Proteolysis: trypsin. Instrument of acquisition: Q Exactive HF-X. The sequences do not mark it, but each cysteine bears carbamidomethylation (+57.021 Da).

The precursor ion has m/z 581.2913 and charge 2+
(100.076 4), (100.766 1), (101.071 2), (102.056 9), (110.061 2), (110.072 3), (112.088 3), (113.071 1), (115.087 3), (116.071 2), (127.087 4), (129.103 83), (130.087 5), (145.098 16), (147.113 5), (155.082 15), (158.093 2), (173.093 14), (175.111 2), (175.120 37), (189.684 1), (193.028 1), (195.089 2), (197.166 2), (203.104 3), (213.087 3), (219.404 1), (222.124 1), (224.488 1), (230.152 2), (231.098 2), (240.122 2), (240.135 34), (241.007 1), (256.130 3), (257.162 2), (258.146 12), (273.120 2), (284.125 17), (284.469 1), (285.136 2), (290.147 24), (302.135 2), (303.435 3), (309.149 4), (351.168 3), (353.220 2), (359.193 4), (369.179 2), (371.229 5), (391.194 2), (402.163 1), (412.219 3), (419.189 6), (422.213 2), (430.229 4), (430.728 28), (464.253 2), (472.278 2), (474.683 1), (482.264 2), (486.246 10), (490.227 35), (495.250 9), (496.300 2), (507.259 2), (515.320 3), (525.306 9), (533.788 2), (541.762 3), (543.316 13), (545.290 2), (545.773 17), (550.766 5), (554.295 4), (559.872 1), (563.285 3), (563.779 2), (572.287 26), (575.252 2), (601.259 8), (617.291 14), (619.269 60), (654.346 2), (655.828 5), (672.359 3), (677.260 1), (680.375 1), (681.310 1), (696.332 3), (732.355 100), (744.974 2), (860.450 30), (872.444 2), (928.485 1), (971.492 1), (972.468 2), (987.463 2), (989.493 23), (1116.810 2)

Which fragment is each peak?
102.06	E immonium
112.09	R-NH3 immonium
145.10	a2
155.08	b2-H2O
158.09	y1-NH3
173.09	b2
175.12	y1
203.10	int. TE-CO
213.09	int. TE-H2O
230.15	int. EK-CO
231.10	int. TE
240.14	int. EK-H2O
258.15	int. EK
273.12	y2-NH3
284.13	b3-H2O
290.15	y2
302.14	b3
353.22	int. EKL-H2O
359.19	int. TEK
371.23	int. EKL
402.16	y3-NH3
412.22	b4-H2O
419.19	y3
422.21	y7-NH3++
430.23	b4
430.73	y7++
472.28	int. TEKL
486.25	y8-H2O++
490.23	y4
495.25	y8++
515.32	a5
525.31	b5-H2O
543.32	b5
545.77	y9++
572.29	precursor-H2O++
601.26	y5-H2O
619.27	y5
654.35	b6-H2O
672.36	b6
732.36	y6
860.45	y7
872.44	b8
971.49	y8-H2O
972.47	y8-NH3
987.46	b9
989.49	y8

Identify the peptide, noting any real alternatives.
ATEKLEAEDR
Confidence: 99%

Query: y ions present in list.
y1, y2, y3, y4, y5, y6, y7, y8 and y9.